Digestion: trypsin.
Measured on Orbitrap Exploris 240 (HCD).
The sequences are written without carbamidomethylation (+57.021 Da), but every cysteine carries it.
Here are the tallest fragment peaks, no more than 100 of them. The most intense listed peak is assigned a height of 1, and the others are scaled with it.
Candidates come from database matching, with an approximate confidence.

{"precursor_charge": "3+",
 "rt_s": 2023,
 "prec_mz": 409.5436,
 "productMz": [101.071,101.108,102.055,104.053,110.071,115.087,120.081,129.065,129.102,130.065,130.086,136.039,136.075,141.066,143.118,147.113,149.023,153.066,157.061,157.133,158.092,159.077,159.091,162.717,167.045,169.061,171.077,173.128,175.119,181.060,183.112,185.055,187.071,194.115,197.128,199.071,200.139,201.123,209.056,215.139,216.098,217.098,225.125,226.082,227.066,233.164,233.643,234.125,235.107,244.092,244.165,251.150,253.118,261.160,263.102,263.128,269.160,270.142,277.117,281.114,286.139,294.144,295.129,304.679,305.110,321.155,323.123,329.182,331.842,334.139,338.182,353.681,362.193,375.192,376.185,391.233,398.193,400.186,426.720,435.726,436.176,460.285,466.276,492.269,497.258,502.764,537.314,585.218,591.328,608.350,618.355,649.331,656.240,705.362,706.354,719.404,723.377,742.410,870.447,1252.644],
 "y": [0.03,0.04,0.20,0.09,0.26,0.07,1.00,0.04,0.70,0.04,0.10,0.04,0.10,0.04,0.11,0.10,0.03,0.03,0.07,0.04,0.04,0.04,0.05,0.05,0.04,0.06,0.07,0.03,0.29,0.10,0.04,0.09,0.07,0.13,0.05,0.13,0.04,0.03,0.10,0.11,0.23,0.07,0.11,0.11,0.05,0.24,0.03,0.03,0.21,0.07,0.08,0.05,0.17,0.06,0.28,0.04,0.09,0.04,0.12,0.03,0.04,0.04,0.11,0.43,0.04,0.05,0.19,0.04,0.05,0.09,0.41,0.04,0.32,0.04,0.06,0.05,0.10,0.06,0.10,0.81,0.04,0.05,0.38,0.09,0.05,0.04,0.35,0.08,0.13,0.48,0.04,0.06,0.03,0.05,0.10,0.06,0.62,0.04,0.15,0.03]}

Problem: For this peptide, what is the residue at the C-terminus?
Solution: The residue is arginine (R).

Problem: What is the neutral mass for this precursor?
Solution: Computed: 1225.609 Da. Method: (m/z − 1.00728) × 3.

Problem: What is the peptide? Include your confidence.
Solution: NELFDAAKYR, probability 99%

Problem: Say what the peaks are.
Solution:
101.108	imm K
102.055	imm E
120.081	imm F
136.075	imm Y
158.092	y1-NH3
159.077	DA-CO internal
175.119	y1
187.071	DA internal
200.139	AK internal
216.098	a2
226.082	b2-H2O
227.066	b2-NH3
233.164	LF-CO internal
233.643	y3 2+
235.107	FD-CO internal
244.092	b2
261.160	LF internal
263.102	FD internal
269.160	y4 2+
304.679	y5 2+
321.155	y2-NH3
329.182	a3
334.139	FDA internal
338.182	y2
353.681	y6-NH3 2+
362.193	y6 2+
376.185	LFD internal
426.720	y7-H2O 2+
435.726	y7 2+
466.276	y3
492.269	y8 2+
537.314	y4
591.328	y5-NH3
608.350	y5
705.362	y6-H2O
706.354	y6-NH3
723.377	y6
870.447	y7

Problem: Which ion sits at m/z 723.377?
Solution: Ion: y6. m/z: 723.377. Corresponds to the last 6 residues (DAAKYR), charge 1+.